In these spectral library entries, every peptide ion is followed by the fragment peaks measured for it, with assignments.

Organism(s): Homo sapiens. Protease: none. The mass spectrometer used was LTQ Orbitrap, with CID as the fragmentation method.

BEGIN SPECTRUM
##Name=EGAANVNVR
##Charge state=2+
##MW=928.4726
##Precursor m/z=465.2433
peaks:
> m/z 483.792 (I 100.0)
> m/z 448.118 (I 98.2)
> m/z 482.730 (I 42.1)
> m/z 483.740 (I 38.5)
> m/z 500.743 (I 35.7)
> m/z 436.726 (I 29.4)
> m/z 388.229 (I 22.7) y3
> m/z 487.297 (I 22.0) y4
> m/z 482.806 (I 18.7)
> m/z 454.737 (I 18.5)
> m/z 447.271 (I 18.1)
> m/z 456.235 (I 17.3) precursor-H2O 2+
> m/z 524.245 (I 17.3) b6-H2O
> m/z 432.086 (I 14.9)
> m/z 447.723 (I 14.5)
> m/z 425.177 (I 13.3) b5-H2O
> m/z 601.340 (I 11.6) y5
> m/z 518.754 (I 11.3)
> m/z 452.896 (I 11.2)
> m/z 501.787 (I 8.9)
> m/z 518.853 (I 8.4)
> m/z 586.329 (I 7.3)
> m/z 737.357 (I 6.3) b8-H2O
> m/z 311.134 (I 6.2) b4-H2O
> m/z 453.230 (I 5.9)
> m/z 454.992 (I 5.8)
> m/z 426.576 (I 5.6)
> m/z 175.119 (I 5.5) y1
> m/z 274.187 (I 5.4) y2
> m/z 456.285 (I 5.1)
> m/z 455.732 (I 5.0)
> m/z 630.428 (I 4.9)
> m/z 374.713 (I 4.6)
> m/z 702.448 (I 4.5)
> m/z 500.848 (I 4.5)
> m/z 672.378 (I 4.5) y6
> m/z 447.232 (I 4.4)
> m/z 283.139 (I 4.3)
> m/z 453.567 (I 3.7)
> m/z 455.812 (I 3.5)
> m/z 501.407 (I 3.4)
> m/z 426.241 (I 3.4)
> m/z 451.722 (I 3.3)
> m/z 501.533 (I 3.3)
> m/z 474.761 (I 3.2)
> m/z 456.781 (I 3.0)
> m/z 336.802 (I 3.0)
> m/z 454.247 (I 3.0)
> m/z 447.813 (I 2.9)
> m/z 345.176 (I 2.9)
> m/z 507.731 (I 2.9)
> m/z 228.134 (I 2.8)
> m/z 447.593 (I 2.7)
> m/z 379.765 (I 2.5)
> m/z 474.263 (I 2.5)
> m/z 552.961 (I 2.5)
> m/z 584.314 (I 2.4) y5-NH3
> m/z 381.800 (I 2.4)
> m/z 485.314 (I 2.4)
> m/z 494.889 (I 2.4)
> m/z 418.717 (I 2.4)
> m/z 583.353 (I 2.4)
> m/z 482.557 (I 2.3)
> m/z 388.541 (I 2.2)
END SPECTRUM
Confidence: 0.99